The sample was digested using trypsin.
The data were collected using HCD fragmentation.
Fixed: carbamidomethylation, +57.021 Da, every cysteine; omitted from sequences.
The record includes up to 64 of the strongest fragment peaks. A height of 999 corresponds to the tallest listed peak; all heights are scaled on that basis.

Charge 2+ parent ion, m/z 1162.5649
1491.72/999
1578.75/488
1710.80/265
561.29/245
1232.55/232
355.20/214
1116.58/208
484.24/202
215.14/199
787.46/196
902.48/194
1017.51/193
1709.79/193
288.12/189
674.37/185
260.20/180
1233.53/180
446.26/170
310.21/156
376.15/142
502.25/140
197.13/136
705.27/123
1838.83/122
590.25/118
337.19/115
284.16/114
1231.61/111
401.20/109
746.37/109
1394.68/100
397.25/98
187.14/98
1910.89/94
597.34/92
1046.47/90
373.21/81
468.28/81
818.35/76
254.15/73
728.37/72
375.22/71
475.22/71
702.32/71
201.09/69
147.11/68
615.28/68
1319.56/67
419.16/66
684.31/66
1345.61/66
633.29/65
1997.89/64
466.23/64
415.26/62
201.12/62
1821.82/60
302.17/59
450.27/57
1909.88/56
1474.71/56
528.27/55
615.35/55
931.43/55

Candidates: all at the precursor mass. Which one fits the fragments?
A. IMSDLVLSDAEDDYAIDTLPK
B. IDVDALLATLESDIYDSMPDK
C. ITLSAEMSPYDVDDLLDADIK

Selected: C, ITLSAEMSPYDVDDLLDADIK.

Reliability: confident, 99%
What each peak is:
147.11,y1
187.14,a2
197.13,b2-H2O
201.09,internal AE
201.12,internal LS
215.14,b2
260.20,y2
284.16,internal TLS-H2O
288.12,internal SAE
302.17,internal TLS
310.21,b3-H2O
373.21,internal TLSA
375.22,y3
376.15,internal PYD
397.25,b4-H2O
401.20,internal LSAE
415.26,b4
419.16,internal SAEM
446.26,y4
468.28,b5-H2O
475.22,internal PYDV
561.29,y5
590.25,internal PYDVD
674.37,y6
705.27,internal PYDVDD
728.37,b7-H2O
746.37,b7
787.46,y7
902.48,y8
1017.51,y9
1116.58,y10
1231.61,y11
1394.68,y12
1474.71,y13-NH3
1491.72,y13
1578.75,y14
1709.79,y15
1710.80,y15+i
1821.82,y16-NH3
1838.83,y16
1909.88,y17
1910.89,y17+i